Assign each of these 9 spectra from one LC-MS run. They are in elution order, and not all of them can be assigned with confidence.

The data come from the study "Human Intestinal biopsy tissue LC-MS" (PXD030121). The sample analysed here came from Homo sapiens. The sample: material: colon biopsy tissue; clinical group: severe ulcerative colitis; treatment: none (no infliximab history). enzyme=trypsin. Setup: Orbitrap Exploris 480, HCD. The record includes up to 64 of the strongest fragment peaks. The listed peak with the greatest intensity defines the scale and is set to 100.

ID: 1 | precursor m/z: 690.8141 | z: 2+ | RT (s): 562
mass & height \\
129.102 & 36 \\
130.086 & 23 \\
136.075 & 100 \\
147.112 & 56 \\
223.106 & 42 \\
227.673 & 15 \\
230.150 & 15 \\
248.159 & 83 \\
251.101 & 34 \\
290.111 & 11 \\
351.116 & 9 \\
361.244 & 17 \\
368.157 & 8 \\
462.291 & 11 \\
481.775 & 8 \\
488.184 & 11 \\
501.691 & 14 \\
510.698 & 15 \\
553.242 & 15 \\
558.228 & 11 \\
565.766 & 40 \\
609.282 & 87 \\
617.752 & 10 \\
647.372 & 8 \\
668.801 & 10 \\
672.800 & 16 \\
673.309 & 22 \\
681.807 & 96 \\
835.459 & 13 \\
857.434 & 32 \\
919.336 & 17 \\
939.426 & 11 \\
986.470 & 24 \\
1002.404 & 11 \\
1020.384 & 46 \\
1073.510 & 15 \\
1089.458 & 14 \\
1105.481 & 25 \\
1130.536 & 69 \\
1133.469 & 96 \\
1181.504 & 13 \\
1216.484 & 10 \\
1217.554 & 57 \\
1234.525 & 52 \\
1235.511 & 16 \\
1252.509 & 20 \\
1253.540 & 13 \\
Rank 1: YSGSEGSTQTLTK with a sodium ion in place of a proton (+21.982 Da) (unlocalised)
Reliability: 90%
Not ruled out: n/a
Fragment assignments: {"147.112": "y1", "248.159": "y2", "361.244": "y3", "462.291": "y4", "835.459": "y8", "986.470": "y9", "1073.510": "y10", "1130.536": "y11", "565.766": "y11²⁺", "1217.554": "y12", "609.282": "y12²⁺", "251.101": "b2", "919.336": "b9", "1020.384": "b10", "1133.469": "b11", "1234.525": "b12", "129.102": "y1-H2O", "130.086": "y1-NH3", "230.150": "y2-H2O", "290.111": "b3-H2O", "223.106": "a2", "681.807": "precursor-H2O²⁺", "136.075": "imm. Y"}

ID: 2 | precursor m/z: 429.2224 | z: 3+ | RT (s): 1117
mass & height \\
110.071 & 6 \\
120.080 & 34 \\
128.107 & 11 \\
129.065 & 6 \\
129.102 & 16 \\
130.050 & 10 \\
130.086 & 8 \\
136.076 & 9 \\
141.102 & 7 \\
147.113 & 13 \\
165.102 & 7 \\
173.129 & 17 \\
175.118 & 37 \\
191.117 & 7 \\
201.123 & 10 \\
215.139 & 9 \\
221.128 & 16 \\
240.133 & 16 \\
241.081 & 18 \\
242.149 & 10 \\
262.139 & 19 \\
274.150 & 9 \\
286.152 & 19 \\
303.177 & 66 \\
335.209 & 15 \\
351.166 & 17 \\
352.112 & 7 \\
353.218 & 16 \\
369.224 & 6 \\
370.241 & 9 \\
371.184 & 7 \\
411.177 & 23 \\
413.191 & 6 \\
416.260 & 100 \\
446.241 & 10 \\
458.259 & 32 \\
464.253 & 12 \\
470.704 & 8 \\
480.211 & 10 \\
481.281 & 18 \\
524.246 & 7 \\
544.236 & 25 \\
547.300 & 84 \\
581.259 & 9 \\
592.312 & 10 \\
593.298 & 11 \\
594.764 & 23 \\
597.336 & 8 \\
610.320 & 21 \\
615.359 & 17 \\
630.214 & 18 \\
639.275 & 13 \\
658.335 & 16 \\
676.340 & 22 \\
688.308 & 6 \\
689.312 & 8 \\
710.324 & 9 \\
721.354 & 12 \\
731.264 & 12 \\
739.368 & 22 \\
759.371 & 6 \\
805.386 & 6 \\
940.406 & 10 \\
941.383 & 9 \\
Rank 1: [-18.0106]-EKLQEEMLQR
Reliability: 70%
Not ruled out: none of these, probability 30%
Fragment assignments: {"175.118": "y1", "303.177": "y2", "416.260": "y3", "547.300": "y4", "274.150": "y4²⁺", "676.340": "y5", "805.386": "y6", "240.133": "b2", "353.218": "b3", "481.281": "b4", "610.320": "b5", "739.368": "b6", "286.152": "y2-NH3", "658.335": "y5-H2O", "335.209": "b3-H2O", "464.253": "b4-NH3", "592.312": "b5-H2O", "593.298": "b5-NH3", "721.354": "b6-H2O", "242.149": "internal-LQ", "370.241": "internal-KLQ"}

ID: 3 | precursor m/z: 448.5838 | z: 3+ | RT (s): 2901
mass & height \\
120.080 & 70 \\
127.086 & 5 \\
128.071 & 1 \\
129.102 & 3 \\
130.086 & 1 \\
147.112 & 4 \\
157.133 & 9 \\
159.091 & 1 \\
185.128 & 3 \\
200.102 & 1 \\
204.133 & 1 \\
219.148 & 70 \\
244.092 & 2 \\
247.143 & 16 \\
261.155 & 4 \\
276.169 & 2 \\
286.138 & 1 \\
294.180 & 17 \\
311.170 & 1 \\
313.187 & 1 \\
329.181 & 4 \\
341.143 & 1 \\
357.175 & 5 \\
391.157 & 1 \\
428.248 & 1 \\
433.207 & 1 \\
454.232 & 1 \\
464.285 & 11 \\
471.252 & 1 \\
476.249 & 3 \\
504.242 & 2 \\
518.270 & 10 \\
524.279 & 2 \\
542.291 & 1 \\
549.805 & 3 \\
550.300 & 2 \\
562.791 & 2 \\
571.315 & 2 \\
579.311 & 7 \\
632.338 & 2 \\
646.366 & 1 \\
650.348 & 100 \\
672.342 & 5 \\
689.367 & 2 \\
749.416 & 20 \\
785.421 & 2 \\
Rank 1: ALQASALK[+43.0058]AWGGK
Reliability: 40%
Not ruled out: none of these, probability 60%
Fragment assignments: {"147.112": "y1", "204.133": "y2", "261.155": "y3", "518.270": "y5", "689.367": "y6", "185.128": "b2", "313.187": "b3", "471.252": "b5", "542.291": "b6", "129.102": "y1-H2O", "130.086": "y1-NH3", "672.342": "y6-NH3", "785.421": "y7-NH3", "454.232": "b5-NH3", "524.279": "b6-H2O", "157.133": "a2", "159.091": "imm. W"}

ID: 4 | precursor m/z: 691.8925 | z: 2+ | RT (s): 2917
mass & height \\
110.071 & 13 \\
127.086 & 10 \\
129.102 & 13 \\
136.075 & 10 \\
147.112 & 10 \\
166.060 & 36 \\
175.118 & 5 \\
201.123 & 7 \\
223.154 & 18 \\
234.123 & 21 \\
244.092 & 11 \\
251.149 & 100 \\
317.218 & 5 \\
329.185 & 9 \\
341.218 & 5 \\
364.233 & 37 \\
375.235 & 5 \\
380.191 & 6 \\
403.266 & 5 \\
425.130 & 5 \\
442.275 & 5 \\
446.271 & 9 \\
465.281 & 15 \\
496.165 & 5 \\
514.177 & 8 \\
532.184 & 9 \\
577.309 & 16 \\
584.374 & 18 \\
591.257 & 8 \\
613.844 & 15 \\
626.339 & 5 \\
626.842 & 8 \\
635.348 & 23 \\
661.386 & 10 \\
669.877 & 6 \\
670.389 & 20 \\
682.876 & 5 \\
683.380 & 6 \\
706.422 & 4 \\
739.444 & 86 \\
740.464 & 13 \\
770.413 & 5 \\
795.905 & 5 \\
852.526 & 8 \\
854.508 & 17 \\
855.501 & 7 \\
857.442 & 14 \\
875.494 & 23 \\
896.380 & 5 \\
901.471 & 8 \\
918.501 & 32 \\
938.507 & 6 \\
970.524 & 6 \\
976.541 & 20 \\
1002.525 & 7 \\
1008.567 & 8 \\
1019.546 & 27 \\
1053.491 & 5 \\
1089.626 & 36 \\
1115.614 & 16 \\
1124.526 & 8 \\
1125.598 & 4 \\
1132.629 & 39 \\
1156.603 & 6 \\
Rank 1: IHLTPDFIAGK[+43.0058]K
Reliability: 85%
Not ruled out: none of these, probability 15%
Fragment assignments: {"147.112": "y1", "375.235": "y3", "446.271": "y4", "706.422": "y6", "918.501": "y8", "1019.546": "y9", "1132.629": "y10", "635.348": "y11²⁺", "251.149": "b2", "364.233": "b3", "465.281": "b4", "129.102": "y1-H2O", "901.471": "y8-NH3", "1002.525": "y9-NH3", "1115.614": "y10-NH3", "626.339": "y11-H2O²⁺", "223.154": "a2", "683.380": "precursor-NH3²⁺", "110.071": "imm. H", "626.842": "y11-H2O²⁺ M+1"}

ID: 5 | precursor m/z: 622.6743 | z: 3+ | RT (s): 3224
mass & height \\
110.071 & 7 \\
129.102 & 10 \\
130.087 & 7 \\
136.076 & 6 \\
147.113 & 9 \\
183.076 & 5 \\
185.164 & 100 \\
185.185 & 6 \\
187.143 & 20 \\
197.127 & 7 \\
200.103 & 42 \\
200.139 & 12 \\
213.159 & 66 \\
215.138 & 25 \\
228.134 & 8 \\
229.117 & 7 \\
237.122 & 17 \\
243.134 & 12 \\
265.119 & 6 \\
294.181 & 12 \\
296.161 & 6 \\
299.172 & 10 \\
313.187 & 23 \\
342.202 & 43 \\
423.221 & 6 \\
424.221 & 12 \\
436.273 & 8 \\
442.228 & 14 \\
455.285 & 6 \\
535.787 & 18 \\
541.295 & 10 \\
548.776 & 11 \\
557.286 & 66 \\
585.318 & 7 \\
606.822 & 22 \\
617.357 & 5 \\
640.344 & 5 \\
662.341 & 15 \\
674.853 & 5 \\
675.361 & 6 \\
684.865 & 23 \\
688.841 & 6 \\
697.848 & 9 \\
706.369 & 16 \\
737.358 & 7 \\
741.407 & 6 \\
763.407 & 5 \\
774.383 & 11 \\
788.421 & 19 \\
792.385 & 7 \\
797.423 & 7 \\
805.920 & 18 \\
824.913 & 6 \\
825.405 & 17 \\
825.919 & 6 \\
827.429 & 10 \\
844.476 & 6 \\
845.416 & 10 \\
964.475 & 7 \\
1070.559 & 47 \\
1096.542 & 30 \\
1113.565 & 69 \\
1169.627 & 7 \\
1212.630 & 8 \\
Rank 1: LVEIAQVPK[+43.0058]AHVDEFK
Reliability: 90%
Not ruled out: n/a
Fragment assignments: {"147.113": "y1", "294.181": "y2", "423.221": "y3", "774.383": "y6", "845.416": "y7", "1113.565": "y9", "557.286": "y9²⁺", "1212.630": "y10", "606.822": "y10²⁺", "706.369": "y12²⁺", "827.429": "y14²⁺", "213.159": "b2", "342.202": "b3", "455.285": "b4", "129.102": "y1-H2O", "130.087": "y1-NH3", "1096.542": "y9-NH3", "548.776": "y9-NH3²⁺", "662.341": "y11-NH3²⁺", "697.848": "y12-NH3²⁺", "185.164": "a2", "197.127": "internal-VP", "200.103": "internal-AQ", "200.139": "internal-QV-CO", "215.138": "internal-EI-CO", "228.134": "internal-QV", "229.117": "internal-VE", "243.134": "internal-EI", "299.172": "internal-AQV", "313.187": "internal-IAQ", "442.228": "internal-EIAQ", "110.071": "imm. H"}

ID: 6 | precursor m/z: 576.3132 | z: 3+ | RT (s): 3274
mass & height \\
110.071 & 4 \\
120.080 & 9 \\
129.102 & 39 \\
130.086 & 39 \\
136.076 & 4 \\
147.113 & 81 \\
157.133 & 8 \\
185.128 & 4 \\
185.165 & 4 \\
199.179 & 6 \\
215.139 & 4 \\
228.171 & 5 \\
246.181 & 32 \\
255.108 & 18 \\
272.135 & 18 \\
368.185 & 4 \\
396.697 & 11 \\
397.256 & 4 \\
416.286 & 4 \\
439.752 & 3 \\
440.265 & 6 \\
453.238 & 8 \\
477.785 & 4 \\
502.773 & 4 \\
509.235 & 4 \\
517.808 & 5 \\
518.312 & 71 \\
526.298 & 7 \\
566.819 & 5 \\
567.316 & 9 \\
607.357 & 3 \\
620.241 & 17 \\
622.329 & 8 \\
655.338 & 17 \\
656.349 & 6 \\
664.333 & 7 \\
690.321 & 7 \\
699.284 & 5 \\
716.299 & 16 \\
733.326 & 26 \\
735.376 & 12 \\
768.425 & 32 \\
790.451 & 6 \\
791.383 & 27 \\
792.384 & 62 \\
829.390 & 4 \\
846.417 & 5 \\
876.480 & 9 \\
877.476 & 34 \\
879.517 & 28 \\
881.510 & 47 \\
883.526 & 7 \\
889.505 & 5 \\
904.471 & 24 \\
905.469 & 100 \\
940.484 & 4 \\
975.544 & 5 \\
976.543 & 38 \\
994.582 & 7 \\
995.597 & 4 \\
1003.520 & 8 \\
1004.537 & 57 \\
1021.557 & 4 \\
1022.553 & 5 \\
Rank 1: C[+57.0215]K[+43.0058]SSNLIILEEHLK
Reliability: 65%
Not ruled out: [+43.0058]-C[+57.0215]KSSNLIILEEHLK, probability 20%; none of these, probability 15%
Fragment assignments under the best match: {"147.113": "y1", "397.256": "y3", "526.298": "y4", "655.338": "y5", "768.425": "y6", "881.510": "y7", "994.582": "y8", "620.241": "b5", "733.326": "b6", "846.417": "b7", "129.102": "y1-H2O", "130.086": "y1-NH3", "716.299": "b6-NH3", "829.390": "b7-NH3", "509.235": "internal-LEEH", "110.071": "imm. H"}

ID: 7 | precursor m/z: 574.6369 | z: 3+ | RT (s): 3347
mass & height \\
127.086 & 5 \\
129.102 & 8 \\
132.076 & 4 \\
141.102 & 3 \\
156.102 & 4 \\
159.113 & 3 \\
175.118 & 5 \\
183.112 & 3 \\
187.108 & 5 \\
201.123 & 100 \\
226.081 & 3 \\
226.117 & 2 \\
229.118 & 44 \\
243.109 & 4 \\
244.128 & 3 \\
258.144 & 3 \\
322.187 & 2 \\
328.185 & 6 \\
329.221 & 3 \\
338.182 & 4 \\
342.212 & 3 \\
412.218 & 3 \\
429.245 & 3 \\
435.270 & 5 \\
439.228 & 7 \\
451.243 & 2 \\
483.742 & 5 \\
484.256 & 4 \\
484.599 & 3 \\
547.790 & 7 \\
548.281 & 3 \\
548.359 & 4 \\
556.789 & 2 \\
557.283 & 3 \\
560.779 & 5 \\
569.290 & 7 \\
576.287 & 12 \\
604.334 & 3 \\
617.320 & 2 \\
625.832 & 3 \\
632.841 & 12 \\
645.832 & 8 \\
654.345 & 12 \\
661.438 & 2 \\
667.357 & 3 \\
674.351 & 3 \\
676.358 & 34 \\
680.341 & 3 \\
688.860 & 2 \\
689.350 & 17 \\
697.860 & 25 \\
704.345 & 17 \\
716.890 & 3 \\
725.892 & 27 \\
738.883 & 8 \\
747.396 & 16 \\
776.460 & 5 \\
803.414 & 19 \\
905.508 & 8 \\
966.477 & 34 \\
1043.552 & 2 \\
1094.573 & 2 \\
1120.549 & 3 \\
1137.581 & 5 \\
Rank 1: DIVSGLK[+43.0058]YVQHTYR
Reliability: 90%
Not ruled out: n/a
Fragment assignments: {"175.118": "y1", "338.182": "y2", "439.228": "y3", "576.287": "y4", "704.345": "y5", "803.414": "y6", "966.477": "y7", "483.742": "y7²⁺", "1137.581": "y8", "569.290": "y8²⁺", "625.832": "y9²⁺", "654.345": "y10²⁺", "697.860": "y11²⁺", "747.396": "y12²⁺", "229.118": "b2", "328.185": "b3", "1120.549": "y8-NH3", "560.779": "y8-NH3²⁺", "617.320": "y9-NH3²⁺", "645.832": "y10-NH3²⁺", "688.860": "y11-H2O²⁺", "689.350": "y11-NH3²⁺", "738.883": "y12-NH3²⁺", "451.243": "b8-H2O²⁺", "201.123": "a2", "159.113": "internal-VS-CO", "187.108": "internal-VS", "226.117": "internal-VSG-H2O", "244.128": "internal-VSG", "258.144": "internal-SGL", "342.212": "internal-GLK[+43.0058]", "429.245": "internal-SGLK[+43.0058]"}

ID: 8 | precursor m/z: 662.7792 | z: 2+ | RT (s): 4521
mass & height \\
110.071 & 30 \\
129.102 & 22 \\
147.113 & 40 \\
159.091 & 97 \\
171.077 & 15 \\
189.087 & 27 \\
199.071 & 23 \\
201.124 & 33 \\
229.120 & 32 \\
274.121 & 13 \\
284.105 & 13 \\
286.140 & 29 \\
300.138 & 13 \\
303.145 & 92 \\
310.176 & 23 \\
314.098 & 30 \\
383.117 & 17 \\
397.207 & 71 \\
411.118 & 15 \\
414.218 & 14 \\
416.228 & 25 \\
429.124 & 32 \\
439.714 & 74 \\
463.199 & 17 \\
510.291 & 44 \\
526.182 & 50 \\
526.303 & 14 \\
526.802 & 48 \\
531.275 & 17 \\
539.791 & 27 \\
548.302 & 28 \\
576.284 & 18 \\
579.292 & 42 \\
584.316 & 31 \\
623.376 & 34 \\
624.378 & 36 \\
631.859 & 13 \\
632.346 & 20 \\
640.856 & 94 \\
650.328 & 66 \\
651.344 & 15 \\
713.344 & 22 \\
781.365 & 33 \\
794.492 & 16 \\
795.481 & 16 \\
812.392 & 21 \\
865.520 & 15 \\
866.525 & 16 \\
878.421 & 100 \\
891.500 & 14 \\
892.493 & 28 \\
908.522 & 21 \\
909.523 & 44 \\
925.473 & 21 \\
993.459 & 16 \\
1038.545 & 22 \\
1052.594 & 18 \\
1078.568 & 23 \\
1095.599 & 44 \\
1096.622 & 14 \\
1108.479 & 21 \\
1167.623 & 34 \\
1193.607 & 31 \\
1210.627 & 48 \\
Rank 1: ESDDPMAYIHF
Reliability: 99%
Not ruled out: n/a
Fragment assignments: {"303.145": "y2", "416.228": "y3", "579.292": "y4", "650.328": "y5", "781.365": "y6", "878.421": "y7", "439.714": "y7²⁺", "1108.479": "y9", "199.071": "b2-H2O", "314.098": "b3-H2O", "429.124": "b4-H2O", "526.182": "b5-H2O", "189.087": "a2", "300.138": "internal-PMA", "463.199": "internal-PMAY", "576.284": "internal-PMAYI", "713.344": "internal-PMAYIH", "110.071": "imm. H"}

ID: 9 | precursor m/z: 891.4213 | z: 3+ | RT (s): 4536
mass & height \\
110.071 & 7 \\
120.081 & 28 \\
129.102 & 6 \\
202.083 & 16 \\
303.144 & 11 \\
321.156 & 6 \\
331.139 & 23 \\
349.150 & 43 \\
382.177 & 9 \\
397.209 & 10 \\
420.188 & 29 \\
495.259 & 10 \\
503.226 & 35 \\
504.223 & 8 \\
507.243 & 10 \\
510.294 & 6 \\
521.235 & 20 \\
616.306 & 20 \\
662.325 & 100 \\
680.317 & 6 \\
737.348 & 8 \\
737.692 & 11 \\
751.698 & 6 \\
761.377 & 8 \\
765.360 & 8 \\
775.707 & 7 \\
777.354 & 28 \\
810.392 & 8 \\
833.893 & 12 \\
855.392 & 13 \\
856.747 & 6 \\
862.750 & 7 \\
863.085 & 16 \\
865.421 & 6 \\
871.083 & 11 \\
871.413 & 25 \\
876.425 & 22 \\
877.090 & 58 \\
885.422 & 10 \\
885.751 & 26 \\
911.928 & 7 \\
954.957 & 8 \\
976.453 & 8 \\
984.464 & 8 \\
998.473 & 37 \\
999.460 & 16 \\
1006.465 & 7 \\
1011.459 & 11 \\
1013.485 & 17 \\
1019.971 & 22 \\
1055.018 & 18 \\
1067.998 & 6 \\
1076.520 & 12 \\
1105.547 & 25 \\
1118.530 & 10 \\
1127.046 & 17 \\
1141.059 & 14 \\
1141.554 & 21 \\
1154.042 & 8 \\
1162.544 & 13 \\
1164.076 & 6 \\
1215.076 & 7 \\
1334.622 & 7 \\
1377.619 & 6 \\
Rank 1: [+43.0058]-GTFSQLSELHC[+57.0215]DKLHVDPENFR
Reliability: 80%
Not ruled out: none of these, probability 20%
Fragment assignments: {"662.325": "y5", "777.354": "y6", "876.425": "y7", "1013.485": "y8", "507.243": "y8²⁺", "765.360": "y12²⁺", "833.893": "y13²⁺", "954.957": "y15²⁺", "998.473": "y16²⁺", "1055.018": "y17²⁺", "1162.544": "y19²⁺", "202.083": "b2", "349.150": "b3", "1154.042": "y19-NH3²⁺", "331.139": "b3-H2O", "321.156": "a3", "885.422": "precursor-H2O³⁺", "885.751": "precursor-NH3³⁺", "110.071": "imm. H", "120.081": "imm. F"}